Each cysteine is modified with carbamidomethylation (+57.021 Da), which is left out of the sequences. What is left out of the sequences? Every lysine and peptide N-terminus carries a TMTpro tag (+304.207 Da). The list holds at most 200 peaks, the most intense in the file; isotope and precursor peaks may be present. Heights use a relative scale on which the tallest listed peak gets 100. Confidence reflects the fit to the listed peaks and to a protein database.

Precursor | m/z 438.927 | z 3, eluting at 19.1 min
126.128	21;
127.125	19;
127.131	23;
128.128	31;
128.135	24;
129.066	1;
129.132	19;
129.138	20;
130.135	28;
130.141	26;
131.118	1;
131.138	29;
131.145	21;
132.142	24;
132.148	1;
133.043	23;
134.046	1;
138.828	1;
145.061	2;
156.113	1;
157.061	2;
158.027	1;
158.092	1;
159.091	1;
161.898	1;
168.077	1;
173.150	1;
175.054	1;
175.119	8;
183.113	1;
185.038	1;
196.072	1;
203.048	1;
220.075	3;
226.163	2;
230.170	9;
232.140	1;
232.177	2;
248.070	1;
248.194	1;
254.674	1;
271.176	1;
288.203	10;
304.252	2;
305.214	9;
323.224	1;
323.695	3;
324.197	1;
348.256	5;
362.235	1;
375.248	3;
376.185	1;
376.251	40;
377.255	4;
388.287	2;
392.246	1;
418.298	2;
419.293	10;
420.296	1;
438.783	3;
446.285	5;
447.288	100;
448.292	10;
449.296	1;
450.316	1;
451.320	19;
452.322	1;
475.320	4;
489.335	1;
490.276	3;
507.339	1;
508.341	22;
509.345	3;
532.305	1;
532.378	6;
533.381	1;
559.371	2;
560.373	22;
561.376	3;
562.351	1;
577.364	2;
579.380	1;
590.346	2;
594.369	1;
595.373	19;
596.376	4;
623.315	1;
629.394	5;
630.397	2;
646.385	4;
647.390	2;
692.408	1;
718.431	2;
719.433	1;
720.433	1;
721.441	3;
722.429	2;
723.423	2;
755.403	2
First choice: AAICSGK 0.99
Mods: only the fixed ones | Calculated mass: 1313.7623 Da | Explained intensity: 85% | Cleavages seen: 6 of 6 | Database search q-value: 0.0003 | Residues the ladder does not order: none
Peak assignments: 451.320 = y1 +K, 226.163 = y1++, 508.341 = y2 +G, 254.674 = y2++, 595.373 = y3 +S, 755.403 = y4 +C, 376.251 = b1 +A, 447.288 = b2 +A, 560.373 = b3 +I, 577.364 = y3-H2O, 348.256 = a1, 419.293 = a2, 532.378 = a3, 145.061 = internal-SG, 220.075 = internal-CS-CO, 248.070 = internal-CS, 133.043 = imm. C(cam), 305.214 = whole tag, 126.128 = reporter ion, 127.125 = reporter ion, 127.131 = reporter ion, 128.128 = reporter ion, 128.135 = reporter ion, 129.132 = reporter ion, 129.138 = reporter ion, 130.135 = reporter ion, 130.141 = reporter ion, 131.138 = reporter ion, 131.145 = reporter ion, 132.142 = reporter ion, 132.148 = reporter ion, 134.046 = imm. C(cam) 13C, 377.255 = b1 13C, 420.296 = a2 13C, 448.292 = b2 13C, 449.296 = b2 13C2, 452.322 = y1 13C, 509.345 = y2 13C, 533.381 = a3 13C, 561.376 = b3 13C, 596.376 = y3 13C

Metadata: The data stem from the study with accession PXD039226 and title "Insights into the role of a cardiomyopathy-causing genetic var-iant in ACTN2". Sample: Mus musculus. Digestion: trypsin. Spectrometer: Q Exactive HF.